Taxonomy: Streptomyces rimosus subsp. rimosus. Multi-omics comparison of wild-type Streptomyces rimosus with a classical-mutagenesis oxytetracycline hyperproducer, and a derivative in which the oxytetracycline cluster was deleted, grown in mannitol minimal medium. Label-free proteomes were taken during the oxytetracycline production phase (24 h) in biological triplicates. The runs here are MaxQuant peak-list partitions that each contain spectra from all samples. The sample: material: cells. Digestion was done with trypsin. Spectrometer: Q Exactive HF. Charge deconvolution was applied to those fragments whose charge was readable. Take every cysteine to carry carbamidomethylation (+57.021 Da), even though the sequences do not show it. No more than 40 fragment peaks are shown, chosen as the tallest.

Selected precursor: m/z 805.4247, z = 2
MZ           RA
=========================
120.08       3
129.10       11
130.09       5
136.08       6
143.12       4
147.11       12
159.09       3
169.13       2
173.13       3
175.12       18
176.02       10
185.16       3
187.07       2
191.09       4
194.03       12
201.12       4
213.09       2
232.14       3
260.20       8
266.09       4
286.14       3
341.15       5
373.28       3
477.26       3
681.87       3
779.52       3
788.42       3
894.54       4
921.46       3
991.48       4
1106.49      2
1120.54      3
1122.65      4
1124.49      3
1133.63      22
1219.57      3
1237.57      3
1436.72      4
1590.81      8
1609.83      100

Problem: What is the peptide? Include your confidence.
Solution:
1. ETQEDIDHGVLLLK, probability 0.99

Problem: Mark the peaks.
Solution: y1 (147.11); y2 (260.20); y3 (373.28); y7 (779.52); y8 (894.54); y10 (1122.65); b10 (1124.49); b11 (1237.57); y1-H2O (129.10); y1-NH3 (130.09); y12-NH3 2+ (681.87); b2-H2O (213.09); b3-H2O (341.15); b11-H2O (1219.57)

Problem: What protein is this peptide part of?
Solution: Uncharacterized protein (SRIMR7_39180, A0ABY3ZD09), residues 175 to 188.

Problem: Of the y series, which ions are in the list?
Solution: y1, y2, y3, y7, y8 and y10.

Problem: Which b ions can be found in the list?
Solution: b10 and b11.